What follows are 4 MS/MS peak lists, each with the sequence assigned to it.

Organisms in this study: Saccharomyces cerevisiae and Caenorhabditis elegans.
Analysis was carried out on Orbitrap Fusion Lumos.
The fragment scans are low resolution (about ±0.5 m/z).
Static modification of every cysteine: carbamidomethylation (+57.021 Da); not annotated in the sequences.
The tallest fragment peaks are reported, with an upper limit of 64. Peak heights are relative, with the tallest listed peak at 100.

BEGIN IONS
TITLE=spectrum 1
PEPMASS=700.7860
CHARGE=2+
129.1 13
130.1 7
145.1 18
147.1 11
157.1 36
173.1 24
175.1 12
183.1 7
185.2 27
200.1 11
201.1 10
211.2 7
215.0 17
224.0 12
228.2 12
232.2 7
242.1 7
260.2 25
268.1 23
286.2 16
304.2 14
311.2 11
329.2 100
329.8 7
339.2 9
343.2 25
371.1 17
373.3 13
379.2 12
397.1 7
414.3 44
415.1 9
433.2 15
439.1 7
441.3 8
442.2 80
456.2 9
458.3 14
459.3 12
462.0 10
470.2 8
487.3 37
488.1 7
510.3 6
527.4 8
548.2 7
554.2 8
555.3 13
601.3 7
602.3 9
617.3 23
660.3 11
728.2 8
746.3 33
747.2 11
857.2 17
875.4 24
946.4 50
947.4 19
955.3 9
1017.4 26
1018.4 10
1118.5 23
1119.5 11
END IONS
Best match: ALTAAEES(ph)DEER (confidence 99%)
Chemical formula: C52H86N15O28P
Calculated mass: 1399.5504 Da
Bonds covered: 7 of 11
Stretches of unproven order: A1-L2, E6-S8
Fragment ions:
m/z 157.1: a2
m/z 175.1: y1
m/z 185.2: b2
m/z 268.1: b3-H2O
m/z 286.2: b3
m/z 304.2: y2
m/z 329.2: a4
m/z 339.2: b4-H2O
m/z 433.2: y3
m/z 487.3: y7^2
m/z 548.2: y4
m/z 617.3: y5-H3PO4
m/z 746.3: y6-H3PO4
m/z 747.2: y6-H3PO4+i
m/z 875.4: y7-H3PO4
m/z 946.4: y8-H3PO4
m/z 947.4: y8-H3PO4+i
m/z 955.3: y7-H2O
m/z 1017.4: y9-H3PO4
m/z 1018.4: y9-H3PO4+i
m/z 1118.5: y10-H3PO4
m/z 1119.5: y10-H3PO4+i

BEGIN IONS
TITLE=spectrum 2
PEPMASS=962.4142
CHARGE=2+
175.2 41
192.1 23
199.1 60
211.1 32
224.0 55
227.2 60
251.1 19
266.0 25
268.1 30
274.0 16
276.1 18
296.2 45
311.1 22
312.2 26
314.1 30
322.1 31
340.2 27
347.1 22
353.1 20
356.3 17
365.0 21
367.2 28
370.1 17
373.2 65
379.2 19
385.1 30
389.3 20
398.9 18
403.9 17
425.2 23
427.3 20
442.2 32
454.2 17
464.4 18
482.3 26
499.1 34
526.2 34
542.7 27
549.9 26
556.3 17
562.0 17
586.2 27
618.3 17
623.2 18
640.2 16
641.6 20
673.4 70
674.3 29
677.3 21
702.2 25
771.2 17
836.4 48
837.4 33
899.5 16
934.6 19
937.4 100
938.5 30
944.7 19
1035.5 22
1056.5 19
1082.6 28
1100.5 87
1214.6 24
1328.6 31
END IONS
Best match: LPESANNYTYSSGS(ph)PTR (confidence 95%)
Chemical formula: C78H119N22O33P
Calculated mass: 1922.8048 Da
Bonds covered: 8 of 16
Stretches of unproven order: L1-P2, A5-Y8, T9-Y10, S11-S14
Fragment ions:
m/z 175.2: y1
m/z 211.1: b2
m/z 276.1: y2
m/z 312.2: a3
m/z 322.1: b3-H2O
m/z 340.2: b3
m/z 373.2: y3
m/z 427.3: b4
m/z 442.2: y4-H3PO4
m/z 499.1: y5-H3PO4
m/z 586.2: y6-H3PO4
m/z 673.4: y7-H3PO4
m/z 674.3: y7-H3PO4+i
m/z 771.2: y7
m/z 836.4: y8-H3PO4
m/z 837.4: y8-H3PO4+i
m/z 937.4: y9-H3PO4
m/z 938.5: y9-H3PO4+i
m/z 1035.5: y9
m/z 1100.5: y10-H3PO4
m/z 1214.6: y11-H3PO4
m/z 1328.6: y12-H3PO4

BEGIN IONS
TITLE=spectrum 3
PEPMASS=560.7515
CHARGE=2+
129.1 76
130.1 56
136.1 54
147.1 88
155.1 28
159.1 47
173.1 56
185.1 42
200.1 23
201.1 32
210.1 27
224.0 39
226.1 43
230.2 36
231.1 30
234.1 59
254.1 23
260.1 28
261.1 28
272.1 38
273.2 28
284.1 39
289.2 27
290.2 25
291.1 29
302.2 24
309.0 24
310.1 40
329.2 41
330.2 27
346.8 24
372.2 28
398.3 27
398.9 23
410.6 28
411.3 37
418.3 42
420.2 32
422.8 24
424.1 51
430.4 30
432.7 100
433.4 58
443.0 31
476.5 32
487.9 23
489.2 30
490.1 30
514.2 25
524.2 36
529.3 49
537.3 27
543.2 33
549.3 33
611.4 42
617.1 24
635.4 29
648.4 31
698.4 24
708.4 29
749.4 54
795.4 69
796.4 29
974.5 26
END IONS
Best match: ASS(ph)PSSLTYK (confidence 98%)
Chemical formula: C45H74N11O20P
Calculated mass: 1119.4849 Da
Bonds covered: 8 of 9
Stretches of unproven order: A1-S2
Fragment ions:
m/z 129.1: y1-H2O
m/z 136.1: Imm-Y
m/z 147.1: y1
m/z 159.1: b2
m/z 310.1: y2
m/z 398.3: y7^2
m/z 411.3: y3
m/z 524.2: y4
m/z 611.4: y5
m/z 698.4: y6
m/z 795.4: y7
m/z 796.4: y7+i
m/z 974.5: b9

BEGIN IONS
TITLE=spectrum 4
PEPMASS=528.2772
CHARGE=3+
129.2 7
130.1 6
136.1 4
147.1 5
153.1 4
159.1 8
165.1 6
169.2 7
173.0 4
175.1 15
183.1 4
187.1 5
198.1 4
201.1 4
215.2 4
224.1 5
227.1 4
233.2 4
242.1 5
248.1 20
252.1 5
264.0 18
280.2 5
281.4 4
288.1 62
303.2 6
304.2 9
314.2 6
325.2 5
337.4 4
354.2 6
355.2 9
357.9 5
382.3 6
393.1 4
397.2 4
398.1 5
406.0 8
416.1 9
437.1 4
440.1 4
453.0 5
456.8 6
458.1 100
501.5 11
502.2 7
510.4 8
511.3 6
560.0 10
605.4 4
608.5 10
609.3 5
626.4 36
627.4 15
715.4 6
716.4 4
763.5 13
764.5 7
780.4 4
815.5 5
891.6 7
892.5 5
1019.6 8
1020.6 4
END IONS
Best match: VST(ph)PVQQHPLLQR (confidence 85%); alternatively VS(ph)TPVQQHPLLQR (confidence 15%)
Too few site-determining ions to place the modification firmly.
Chemical formula: C66H112N21O22P
Calculated mass: 1581.8028 Da
Bonds covered: 10 of 12
Stretches of unproven order: V1-S2, P9-L10
Fragment ions (top candidate):
m/z 159.1: a2
m/z 169.2: b2-H2O
m/z 175.1: y1
m/z 187.1: b2
m/z 303.2: y2
m/z 382.3: y6^2
m/z 406.0: y10^3
m/z 416.1: y3
m/z 501.5: y8-H2O^2
m/z 510.4: y8^2
m/z 560.0: y9^2
m/z 608.5: y10^2
m/z 626.4: y5
m/z 627.4: y5+i
m/z 763.5: y6
m/z 764.5: y6+i
m/z 891.6: y7
m/z 892.5: y7+i
m/z 1019.6: y8
m/z 1020.6: y8+i